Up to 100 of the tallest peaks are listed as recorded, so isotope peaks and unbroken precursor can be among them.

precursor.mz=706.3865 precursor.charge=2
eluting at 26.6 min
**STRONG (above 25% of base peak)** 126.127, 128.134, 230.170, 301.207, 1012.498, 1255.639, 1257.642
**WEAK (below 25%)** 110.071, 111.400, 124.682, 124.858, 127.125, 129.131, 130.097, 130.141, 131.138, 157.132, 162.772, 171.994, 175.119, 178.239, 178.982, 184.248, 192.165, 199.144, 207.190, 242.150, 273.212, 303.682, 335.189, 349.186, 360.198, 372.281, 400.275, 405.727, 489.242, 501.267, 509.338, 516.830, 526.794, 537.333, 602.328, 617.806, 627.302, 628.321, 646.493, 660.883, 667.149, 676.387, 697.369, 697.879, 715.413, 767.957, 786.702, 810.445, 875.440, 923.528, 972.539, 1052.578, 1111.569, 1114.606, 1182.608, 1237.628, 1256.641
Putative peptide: [TMT6plex]-AVHC[Carbamidomethyl]LLEQGR
Estimated confidence: 99%
Modified residues: a TMT 6/10/11-plex tag on the N-terminus and carbamidomethylation on C4; Molecular formula: C57[13C]4H103N18[15N]O17S; Calculated mass: 1410.7605 Da; Mass error: -1.4 ppm; Share of listed intensity explained: 55%
Identified fragments: [(175.119, "y1"), (360.198, "y3"), (489.242, "y4"), (602.328, "y5"), (715.413, "y6"), (875.440, "y7"), (1012.498, "y8"), (1111.569, "y9"), (301.207, "b1"), (400.275, "b2"), (537.333, "b3"), (697.369, "b4"), (810.445, "b5"), (405.727, "b5++"), (923.528, "b6"), (1052.578, "b7"), (526.794, "b7++"), (273.212, "a1"), (372.281, "a2"), (509.338, "a3"), (110.071, "imm(H)"), (230.170, "cleaved tag"), (126.127, "reporter ion"), (127.125, "reporter ion"), (128.134, "reporter ion"), (129.131, "reporter ion"), (130.141, "reporter ion"), (131.138, "reporter ion")]

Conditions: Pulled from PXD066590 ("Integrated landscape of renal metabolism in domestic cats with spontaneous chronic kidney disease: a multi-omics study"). The specimen is from Felis catus. Sample details: material: kidney medulla. Proteolysis was carried out with trypsin. Tandem mass spectra were obtained on Orbitrap Fusion Lumos.